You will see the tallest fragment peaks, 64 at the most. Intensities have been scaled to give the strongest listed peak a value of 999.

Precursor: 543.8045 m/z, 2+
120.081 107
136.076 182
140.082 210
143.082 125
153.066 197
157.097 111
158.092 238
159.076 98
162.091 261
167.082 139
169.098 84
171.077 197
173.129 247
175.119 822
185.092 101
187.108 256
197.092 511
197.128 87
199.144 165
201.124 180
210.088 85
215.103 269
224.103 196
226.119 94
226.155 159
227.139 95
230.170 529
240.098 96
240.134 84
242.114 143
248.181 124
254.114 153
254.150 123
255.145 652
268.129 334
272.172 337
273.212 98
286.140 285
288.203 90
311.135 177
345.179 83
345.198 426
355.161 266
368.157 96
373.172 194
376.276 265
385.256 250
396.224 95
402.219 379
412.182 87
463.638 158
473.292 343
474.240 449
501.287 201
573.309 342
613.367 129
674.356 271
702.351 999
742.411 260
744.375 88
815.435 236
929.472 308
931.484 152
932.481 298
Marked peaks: 175.119: y1 +R | 272.172: y2 +P | 385.256: y3 +L | 613.367: y5 +VE | 742.411: y6 +E | 345.198: b1 +(tmt)-D | 474.240: b2 +E | 573.309: b3 +V | 702.351: b4 +E | 815.435: b5 +L | 158.092: y1-NH3 | 255.145: y2-NH3 | 674.356: a4 | 230.170: whole tag
Interpretation: (tmt)-DEVELPR (confidence 0.99)
Elemental formula: C44[13C]4H80N11[15N]O16 | Calculated monoisotopic mass: 1085.5920 Da | Bond coverage: 6 of 6 | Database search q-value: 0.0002 | From protein: Titin (Ttn, A2ASS6) | Position in protein: 25407-25413

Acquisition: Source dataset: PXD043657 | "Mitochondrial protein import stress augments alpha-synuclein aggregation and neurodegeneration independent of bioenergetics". Origin (species): Mus musculus. Experimental condition: material: spinal cord, Triton X-100 insoluble fraction; extract: 0.5% Triton X-100 insoluble fraction. Proteolysis: trypsin. These spectra were measured on Orbitrap Fusion Lumos.